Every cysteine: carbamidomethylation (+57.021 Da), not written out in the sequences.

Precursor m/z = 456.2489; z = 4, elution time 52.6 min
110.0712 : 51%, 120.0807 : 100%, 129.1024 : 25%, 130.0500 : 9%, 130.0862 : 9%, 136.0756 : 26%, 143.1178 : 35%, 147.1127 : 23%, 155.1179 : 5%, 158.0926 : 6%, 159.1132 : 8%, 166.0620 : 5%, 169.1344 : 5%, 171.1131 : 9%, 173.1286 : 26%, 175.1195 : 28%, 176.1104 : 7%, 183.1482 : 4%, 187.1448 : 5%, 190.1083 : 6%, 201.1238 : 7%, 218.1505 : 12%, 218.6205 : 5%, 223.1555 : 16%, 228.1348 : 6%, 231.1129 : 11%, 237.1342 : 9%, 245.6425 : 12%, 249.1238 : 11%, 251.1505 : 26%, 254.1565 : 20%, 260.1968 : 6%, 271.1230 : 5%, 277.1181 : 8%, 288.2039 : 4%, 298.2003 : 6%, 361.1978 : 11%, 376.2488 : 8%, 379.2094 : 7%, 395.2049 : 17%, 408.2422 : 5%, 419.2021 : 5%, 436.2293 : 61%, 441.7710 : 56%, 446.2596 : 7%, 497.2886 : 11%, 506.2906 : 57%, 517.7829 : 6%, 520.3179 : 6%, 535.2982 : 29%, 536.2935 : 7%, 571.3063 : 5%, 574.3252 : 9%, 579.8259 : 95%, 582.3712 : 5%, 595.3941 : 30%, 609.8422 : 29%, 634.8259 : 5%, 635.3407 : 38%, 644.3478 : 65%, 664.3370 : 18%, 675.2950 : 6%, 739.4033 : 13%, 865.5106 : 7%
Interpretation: HLQGVEFEMRPPLLR
Reliability: firm, 99%
Chemical formula: C82H132N24O21S | Calculated mass: 1820.9720 Da | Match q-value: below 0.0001 | Observed mass: 1820.966 Da
Matched peaks:
imm(F)	120.0807
y9²⁺	579.8259
y10²⁺	644.3478
b4	436.2293
y8²⁺	506.2906
y7²⁺	441.7710
imm(H)	110.0712
y10-H2O²⁺	635.3407
y5	595.3941
b5	535.2982
y1	175.1195
b2	251.1505
b6	664.3370
a2	223.1555
internal EF-CO	249.1238
b3-H2O	361.1978
y8-H2O²⁺	497.2886
internal EF	277.1181
y6²⁺	376.2488
y7-NH3	865.5106
b3	379.2094
b3²⁺	190.1083
y1-NH3	158.0926
y5²⁺	298.2003
b4²⁺	218.6205
b4-NH3	419.2021
y9-NH3²⁺	571.3063
y2	288.2039

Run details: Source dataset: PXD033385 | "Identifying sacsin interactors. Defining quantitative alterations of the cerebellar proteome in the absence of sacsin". The study's record names Homo sapiens and Mus musculus. Conditions of this sample: strain: C57BL/6; material: cerebellum; genotype: Sacs knockout; extract: whole tissue lysate (8 M urea); method: Orbitrap Exploris 480. Digestion protease: trypsin. For these spectra the fragmentation method was HCD.